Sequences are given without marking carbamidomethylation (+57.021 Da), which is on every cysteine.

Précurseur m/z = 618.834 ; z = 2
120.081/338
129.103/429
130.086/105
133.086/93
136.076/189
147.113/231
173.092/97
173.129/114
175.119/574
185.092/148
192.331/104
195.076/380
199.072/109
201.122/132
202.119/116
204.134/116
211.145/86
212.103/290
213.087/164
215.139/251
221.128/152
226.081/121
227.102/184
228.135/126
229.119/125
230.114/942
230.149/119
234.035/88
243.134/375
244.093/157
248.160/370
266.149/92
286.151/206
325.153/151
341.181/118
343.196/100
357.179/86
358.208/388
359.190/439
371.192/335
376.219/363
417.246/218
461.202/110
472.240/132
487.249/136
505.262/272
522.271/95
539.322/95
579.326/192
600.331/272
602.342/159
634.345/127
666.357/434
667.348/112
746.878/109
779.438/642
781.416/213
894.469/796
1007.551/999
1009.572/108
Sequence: TQLDLSYLQR
Estimated probability: 99%
PTMs: none | Monoisotopic mass: 1235.6510 Da | Share of listed intensity explained: 40% | Backbone bonds with an ion: 6 of 9 | Protein: Alpha-1,3-mannosyl-glycoprotein 2-beta-N-acetylglucosaminyltransferase (MGAT1, P26572) | Protein positions: 342-351 | Precursor neutral mass: 1235.653 Da | Cleavage: one end was not made by the enzyme | Order not fixed by the main ion series: T1-Q2, Y7-Q9
What each peak is:
m/z 175.119: y_1
m/z 579.326: y_4
m/z 666.357: y_5
m/z 779.438: y_6
m/z 894.469: y_7
m/z 1007.551: y_8
m/z 230.114: b_2
m/z 343.196: b_3
m/z 286.151: y_2-NH3
m/z 212.103: b_2-H2O
m/z 213.087: b_2-NH3
m/z 202.119: a_2
m/z 357.179: internal QLD
m/z 136.076: Y immonium

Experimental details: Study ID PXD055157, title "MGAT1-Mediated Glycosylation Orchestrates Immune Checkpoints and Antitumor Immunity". The sample originates from Homo sapiens. Conditions of this sample: strain: MDA-MB-468; material: cell lysate; extract: anti-Flag immunopurification, on-bead digest. Digestion was done with trypsin. Instrument and fragmentation method: Q Exactive Plus, HCD.